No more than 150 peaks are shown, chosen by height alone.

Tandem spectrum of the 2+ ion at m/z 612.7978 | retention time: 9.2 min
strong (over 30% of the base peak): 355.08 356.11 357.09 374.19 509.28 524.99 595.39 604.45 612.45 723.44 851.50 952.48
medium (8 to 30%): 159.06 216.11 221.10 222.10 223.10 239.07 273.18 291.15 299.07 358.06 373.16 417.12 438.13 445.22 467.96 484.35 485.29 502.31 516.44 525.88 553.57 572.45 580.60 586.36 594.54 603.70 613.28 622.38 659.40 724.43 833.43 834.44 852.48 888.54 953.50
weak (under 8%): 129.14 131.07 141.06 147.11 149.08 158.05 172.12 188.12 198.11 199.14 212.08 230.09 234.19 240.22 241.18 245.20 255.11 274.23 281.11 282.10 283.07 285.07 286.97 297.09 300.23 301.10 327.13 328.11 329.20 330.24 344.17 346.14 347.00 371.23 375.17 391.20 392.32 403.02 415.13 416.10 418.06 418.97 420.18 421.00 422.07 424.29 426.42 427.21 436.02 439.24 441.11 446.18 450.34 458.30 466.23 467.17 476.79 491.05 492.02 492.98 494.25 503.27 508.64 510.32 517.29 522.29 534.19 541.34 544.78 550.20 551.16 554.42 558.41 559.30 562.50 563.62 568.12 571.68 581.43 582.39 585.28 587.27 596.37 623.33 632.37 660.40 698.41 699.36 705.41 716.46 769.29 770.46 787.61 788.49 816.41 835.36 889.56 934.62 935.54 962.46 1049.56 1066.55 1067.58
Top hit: TGNTQTIAM[Oxidation]GSK [99%]
Formula: C48H85N15O20S; Calculated monoisotopic mass: 1223.5816 Da; Matched intensity: 50%; Bonds covered: 10 of 11; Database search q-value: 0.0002; Neutral mass: 1223.581 Da; Residues whose order the peaks leave open: T1-G2
Marked peaks: y1-H2O (129.14), y1 (147.11), b2 (159.06), y2-H2O (216.11), y2 (234.19), a3 (245.20), b3-H2O (255.11), b3 (273.18), y3 (291.15), b4-H2O (356.11), b4-NH3 (357.09), b4-NH3 M+1 (358.06), b4 (374.19), b4 M+1 (375.17), y4 (438.13), y4 M+1 (439.24), b5-H2O (484.35), b5-NH3 (485.29), b5 (502.31), b5 M+1 (503.27), y5 (509.28), y5 M+1 (510.32), y10-H2O²⁺ (524.99), b6-H2O (585.28), b6-NH3 (586.36), b6-NH3 M+1 (587.27), prec-H2O²⁺ (603.70), y6 (622.38), y6 M+1 (623.33), b7-H2O (698.41), y7-H2O (705.41), b7 (716.46), y7 (723.44), y7 M+1 (724.43), b8-NH3 (770.46), y8-H2O (833.43), y8-NH3 (834.44), y8-NH3 M+1 (835.36), y8 (851.50), y8 M+1 (852.48), y9 (952.48), y9 M+1 (953.50), y10-NH3 (1049.56), y10 (1066.55), y10 M+1 (1067.58)

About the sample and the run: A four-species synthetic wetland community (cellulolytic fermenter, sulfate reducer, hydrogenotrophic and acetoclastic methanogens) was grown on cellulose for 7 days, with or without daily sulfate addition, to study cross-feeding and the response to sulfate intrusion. Sample conditions: organism: Ruminiclostridium cellulolyticum + Desulfovibrio vulgaris + Methanospirillum hungatei + Methanosaeta concilii; strain: H10 + Hildenborough + JF-1 + GP6; material: cells (quad-culture cell pellet); medium: modified VM medium with 10 g/L cellulose. Proteins were cut into peptides with trypsin. Peptides were fragmented with HCD and the spectra were recorded on LTQ Orbitrap Elite. Fragment tolerance: 0.5 m/z.